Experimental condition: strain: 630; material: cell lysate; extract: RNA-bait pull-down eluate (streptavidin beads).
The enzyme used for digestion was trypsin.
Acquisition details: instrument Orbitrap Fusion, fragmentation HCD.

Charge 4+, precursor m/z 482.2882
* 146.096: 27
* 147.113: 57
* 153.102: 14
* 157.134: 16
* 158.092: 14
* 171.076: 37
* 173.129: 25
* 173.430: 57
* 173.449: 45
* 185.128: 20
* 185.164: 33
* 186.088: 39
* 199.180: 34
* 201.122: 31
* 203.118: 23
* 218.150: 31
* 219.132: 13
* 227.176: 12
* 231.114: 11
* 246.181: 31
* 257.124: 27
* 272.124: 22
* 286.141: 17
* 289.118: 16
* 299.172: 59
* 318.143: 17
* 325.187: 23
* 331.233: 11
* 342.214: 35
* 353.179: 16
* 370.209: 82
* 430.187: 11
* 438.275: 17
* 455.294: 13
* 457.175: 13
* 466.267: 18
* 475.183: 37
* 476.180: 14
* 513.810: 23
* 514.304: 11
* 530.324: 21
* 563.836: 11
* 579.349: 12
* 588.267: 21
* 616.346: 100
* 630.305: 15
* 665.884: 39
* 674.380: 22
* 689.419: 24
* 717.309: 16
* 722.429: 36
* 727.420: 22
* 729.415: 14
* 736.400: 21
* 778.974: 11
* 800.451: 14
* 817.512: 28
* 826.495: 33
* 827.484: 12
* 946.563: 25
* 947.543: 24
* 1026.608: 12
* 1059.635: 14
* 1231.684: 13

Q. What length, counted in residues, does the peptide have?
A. Length: 18 residues.

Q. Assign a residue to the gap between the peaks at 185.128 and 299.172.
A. The gap is 114.044, which matches asparagine (N), residue mass 114.043.

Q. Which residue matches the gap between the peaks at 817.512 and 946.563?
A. Between the peaks lies a gap of 129.051, matching glutamate (E), for which the residue mass is 129.043.

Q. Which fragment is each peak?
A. 147.113 -> y1 | 218.150 -> y2 | 331.233 -> y3 | 689.419 -> y6 | 817.512 -> y7 | 946.563 -> y8 | 1059.635 -> y9 | 530.324 -> y9(2+) | 1231.684 -> y11 | 616.346 -> y11(2+) | 665.884 -> y12(2+) | 722.429 -> y13(2+) | 778.974 -> y14(2+) | 185.128 -> b2 | 299.172 -> b3 | 370.209 -> b4 | 201.122 -> y2-NH3 | 353.179 -> b4-NH3 | 466.267 -> b5-NH3 | 579.349 -> b6-NH3 | 157.134 -> a2 | 342.214 -> a4 | 158.092 -> internal-AN-CO | 186.088 -> internal-AN | 199.180 -> internal-IL-CO | 227.176 -> internal-IL | 257.124 -> internal-ANA | 272.124 -> internal-VGD | 286.141 -> internal-GDI

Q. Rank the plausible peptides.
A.
- IANAILVGDIEKTKEIAK, very high